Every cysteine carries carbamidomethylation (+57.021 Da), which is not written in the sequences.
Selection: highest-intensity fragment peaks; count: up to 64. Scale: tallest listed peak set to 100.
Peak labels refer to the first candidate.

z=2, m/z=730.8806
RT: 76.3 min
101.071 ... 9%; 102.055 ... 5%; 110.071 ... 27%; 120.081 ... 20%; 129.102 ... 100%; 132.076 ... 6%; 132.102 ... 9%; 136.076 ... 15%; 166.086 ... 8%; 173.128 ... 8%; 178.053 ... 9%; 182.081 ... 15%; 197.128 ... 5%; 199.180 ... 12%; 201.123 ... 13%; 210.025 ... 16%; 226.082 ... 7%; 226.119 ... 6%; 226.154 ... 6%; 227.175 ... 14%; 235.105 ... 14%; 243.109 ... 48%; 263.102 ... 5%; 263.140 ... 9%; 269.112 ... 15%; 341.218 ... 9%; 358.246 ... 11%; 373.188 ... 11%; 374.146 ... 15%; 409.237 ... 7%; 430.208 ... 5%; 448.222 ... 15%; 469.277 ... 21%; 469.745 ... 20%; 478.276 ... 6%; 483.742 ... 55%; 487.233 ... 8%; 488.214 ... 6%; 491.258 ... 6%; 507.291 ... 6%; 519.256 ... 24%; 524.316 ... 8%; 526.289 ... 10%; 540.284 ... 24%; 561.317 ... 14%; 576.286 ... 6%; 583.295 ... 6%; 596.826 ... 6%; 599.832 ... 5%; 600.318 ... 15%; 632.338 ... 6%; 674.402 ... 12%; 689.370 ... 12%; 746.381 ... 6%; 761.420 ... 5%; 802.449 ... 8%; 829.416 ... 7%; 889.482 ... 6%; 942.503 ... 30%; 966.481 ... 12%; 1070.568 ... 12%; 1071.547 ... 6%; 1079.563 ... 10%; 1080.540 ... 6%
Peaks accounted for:
110.071  imm. H
120.081  imm. F
136.076  imm. Y
173.128  internal LS-CO
182.081  y1
197.128  internal PV
199.180  internal IL-CO
201.123  internal LS
226.119  internal GAP
227.175  internal IL
235.105  a2
263.102  b2
269.112  y2
373.188  b3-H2O
430.208  b4-H2O
448.222  b4
483.742  b10^2+
491.258  a5
519.256  b5
540.284  b11^2+
561.317  internal PVGGHI
596.826  b12^2+
599.832  y12^2+
632.338  y5
746.381  y7
829.416  b9
942.503  y9
966.481  b10
1070.568  y11
1079.563  b11
Proposed sequence: DFKGAPVGGHILSY, 0.99
Modified residues: none; Formula: C68H101N17O19; Mass error: +0.5 ppm; Intensity explained: 49%; Backbone bonds with an ion: 10 of 13; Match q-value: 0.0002; Residues whose order the peaks leave open: D1-F2, P6-V7

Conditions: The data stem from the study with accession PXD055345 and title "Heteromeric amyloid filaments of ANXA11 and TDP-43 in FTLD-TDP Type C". The sample was prepared from Homo sapiens. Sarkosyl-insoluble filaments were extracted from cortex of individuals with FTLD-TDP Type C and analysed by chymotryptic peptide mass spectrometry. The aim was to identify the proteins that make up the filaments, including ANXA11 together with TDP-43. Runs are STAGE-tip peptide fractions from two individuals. Sample conditions: material: prefrontal cortex, sarkosyl-insoluble filament extract; clinical group: FTLD-TDP type C; extract: sarkosyl-insoluble, chymotrypsin digest; fraction: 4. The proteins were cleaved with chymotrypsin. For these measurements the instrument was Q Exactive Plus and fragmentation was done by HCD.